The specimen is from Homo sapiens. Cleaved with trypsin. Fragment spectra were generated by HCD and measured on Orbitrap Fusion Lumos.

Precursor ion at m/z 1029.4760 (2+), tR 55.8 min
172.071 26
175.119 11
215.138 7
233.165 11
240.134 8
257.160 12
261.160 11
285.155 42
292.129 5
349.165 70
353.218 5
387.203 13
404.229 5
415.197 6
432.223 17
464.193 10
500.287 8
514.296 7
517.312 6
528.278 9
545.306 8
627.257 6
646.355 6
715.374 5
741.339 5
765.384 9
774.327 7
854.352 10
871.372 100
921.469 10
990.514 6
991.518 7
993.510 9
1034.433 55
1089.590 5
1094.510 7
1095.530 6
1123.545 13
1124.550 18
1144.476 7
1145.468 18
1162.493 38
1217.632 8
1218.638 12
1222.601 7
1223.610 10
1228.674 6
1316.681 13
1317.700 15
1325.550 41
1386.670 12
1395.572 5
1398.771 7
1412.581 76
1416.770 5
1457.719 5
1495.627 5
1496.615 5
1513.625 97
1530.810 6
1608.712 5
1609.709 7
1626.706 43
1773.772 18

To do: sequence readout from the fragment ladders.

The precursor sits at m/z 1029.4760 with charge 2+, so the neutral mass is 2056.937 Da.

y ladder as read from the C-terminus, with water plus a proton (19.018) as the base:
y1 175.119: +156.101 = R
y? 349.165: +174.046 = perhaps S + S
y? 464.193: +115.028 = D
y? 627.257: +163.064 = Y
y? 774.327: +147.070 = F
y? 871.372: +97.045 = P
y? 1034.433: +163.061 = Y
y? 1162.493: +128.060 = Q
y? 1325.550: +163.057 = Y
y? 1412.581: +87.031 = S
y? 1513.625: +101.044 = T
y? 1626.706: +113.081 = L/I
y? 1773.772: +147.066 = F
Last y -> MH+ (whole peptide): 284.17 = possibly Q + R (order not shown)

b ladder from the N-terminus, baseline proton = 1.007:
b2 172.071: +171.064 = possibly G + N (order not shown)
b3 285.155: +113.084 = L/I
b4 432.223: +147.068 = F
b5 545.306: +113.083 = L/I
b6 646.355: +101.049 = T

From these steps alone: (171.064 Da)LFLTSYQYPFYD(174.046 Da)R. L is written for L/I.

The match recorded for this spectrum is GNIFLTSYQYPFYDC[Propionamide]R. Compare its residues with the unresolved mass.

GN accounts for the 171.064 gap (calc. 171.064).
C[Propionamide] accounts for the 174.046 gap (calc. 174.046).
Peptide mass: 2056.935 Da (calculated).

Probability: 0.90
What each peak is: [(871.372, "y6"), (1513.625, "y11"), (1412.581, "y10"), (349.165, "y2"), (1034.433, "y7"), (1626.706, "y12"), (285.155, "b3"), (1325.550, "y9"), (1162.493, "y8"), (172.071, "b2"), (1145.468, "y8-NH3"), (1773.772, "y13"), (432.223, "b4"), (257.160, "a3"), (261.160, "int IF"), (175.119, "y1"), (233.165, "int IF-CO"), (464.193, "y3"), (854.352, "y6-NH3"), (528.278, "b5-NH3"), (545.306, "b5"), (1144.476, "y8-H2O"), (774.327, "y5"), (215.138, "int LT"), (1609.709, "y12-NH3"), (646.355, "b6"), (627.257, "y4"), (517.312, "a5"), (415.197, "b4-NH3"), (1496.615, "y11-NH3"), (1608.712, "y12-H2O"), (292.129, "int YQ"), (404.229, "a4"), (715.374, "b7-H2O"), (1395.572, "y10-NH3"), (1495.627, "y11-H2O")]